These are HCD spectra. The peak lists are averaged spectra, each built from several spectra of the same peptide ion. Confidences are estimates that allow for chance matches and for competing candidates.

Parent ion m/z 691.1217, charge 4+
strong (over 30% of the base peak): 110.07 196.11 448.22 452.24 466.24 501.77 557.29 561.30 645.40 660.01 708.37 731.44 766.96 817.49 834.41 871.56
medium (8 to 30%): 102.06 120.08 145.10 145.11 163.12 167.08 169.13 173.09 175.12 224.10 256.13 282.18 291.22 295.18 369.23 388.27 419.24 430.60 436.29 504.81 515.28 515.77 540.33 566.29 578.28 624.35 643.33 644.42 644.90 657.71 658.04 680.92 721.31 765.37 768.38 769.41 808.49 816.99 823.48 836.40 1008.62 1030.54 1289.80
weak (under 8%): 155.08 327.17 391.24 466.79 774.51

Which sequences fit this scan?
[+144.1021]-TSDIFGS[+79.9663]PVTATAPLAHPNK[+144.1021]PK[+144.1021]
Reliability: near certain

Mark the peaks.
immonium H at 110.07; immonium F at 120.08; int. TA-CO at 145.10; tag ion at 145.11; int. TA-H2O at 155.08; int. TA at 173.09; int. APL at 282.18; y1+ at 291.22; y2+ at 388.27; int. PLAH at 419.24; y9+++ at 430.60; y5++ at 436.29; b3+ at 448.22; y6++ at 504.81; y7++ at 540.33; b4+ at 561.30; y9++ at 645.40; y10++ at 680.92; b5+ at 708.37; y11++ at 731.44; y12++ at 766.96; y4+ at 774.51; y13++ at 817.49; b7-H3PO4+ at 834.41; y5+ at 871.56; y6+ at 1008.62; b9-H3PO4+ at 1030.54; y9+ at 1289.80

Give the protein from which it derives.
Jupiter microtubule associated homolog 2 (Jpt2, Q6PGH2), residues 91 to 112.

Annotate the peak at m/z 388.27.
The signal at m/z 388.27 corresponds to y2+, namely the last 2 residues (PK), charge 1+.

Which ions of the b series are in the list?
b3, b4 and b5.

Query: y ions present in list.
y1, y2, y4, y5, y6, y7, y9, y10, y11, y12 and y13.